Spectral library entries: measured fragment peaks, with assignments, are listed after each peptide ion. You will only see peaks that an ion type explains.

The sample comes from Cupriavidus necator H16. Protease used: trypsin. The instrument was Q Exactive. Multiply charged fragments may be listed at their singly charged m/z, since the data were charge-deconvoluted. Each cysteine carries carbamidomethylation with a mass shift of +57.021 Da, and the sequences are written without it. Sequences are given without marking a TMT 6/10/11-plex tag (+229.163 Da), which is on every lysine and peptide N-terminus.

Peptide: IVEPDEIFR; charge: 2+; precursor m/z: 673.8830
230.171 (100) tag ion
1346.755 (83) precursor
120.082 (61) imm F
175.120 (51) y1
564.314 (34) y4
343.256 (28) b1
776.395 (25) y6
571.367 (25) b3
912.489 (24) b6
315.261 (21) a1
783.446 (20) b5
1004.503 (16) y8
442.324 (15) b2
305.162 (14) y2-NH3
342.131 (12) internal EPD
158.093 (12) y1-NH3
435.274 (12) y3
102.056 (11) imm E
322.189 (6) y2
112.088 (6) imm R-NH3
884.494 (6) a6
1025.573 (5) b7
455.214 (4) internal PDEI
Probability: 0.90

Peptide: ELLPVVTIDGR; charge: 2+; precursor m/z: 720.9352
1440.868 (100) precursor
232.142 (79) y2
585.384 (42) b3
230.172 (38) tag ion
472.299 (38) b2
359.215 (34) b1
856.492 (32) y8
175.120 (16) y1
781.505 (14) b5
331.220 (12) a1
1082.661 (11) y10
158.093 (9) y1-NH3
444.304 (9) a2
682.438 (8) b4
169.135 (8) internal PV-CO
969.574 (8) y9
197.130 (8) internal PV
557.390 (7) a3
1209.735 (6) b9
296.199 (6) internal PVV
880.572 (6) b6
112.088 (5) imm R-NH3
215.115 (5) y2-NH3
963.610 (4) b7-H2O
330.143 (4) y3-NH3
981.620 (4) b7
753.511 (3) a5
397.247 (3) internal PVVT
561.304 (3) y5
201.125 (3) internal VT
347.169 (2) y3
660.374 (2) y6
183.114 (2) internal VT-H2O
759.439 (2) y7
839.465 (2) y8-NH3
Probability: 0.99

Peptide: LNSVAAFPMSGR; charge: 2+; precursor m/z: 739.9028
1478.798 (100) precursor
230.172 (79) tag ion
175.120 (33) y1
120.082 (22) imm F
785.475 (19) b6
643.400 (16) b4
343.256 (13) b1
1136.550 (13) y11
714.435 (13) b5
932.543 (13) b7
315.261 (12) a1
158.093 (11) y1-NH3
112.088 (10) imm R-NH3
547.268 (8) y5
544.332 (8) b3
615.408 (8) a4
836.410 (7) y8
530.242 (6) y5-NH3
457.300 (6) b2
1022.507 (4) y10
258.144 (4) internal SVA
697.416 (4) b5-NH3
Probability: 0.99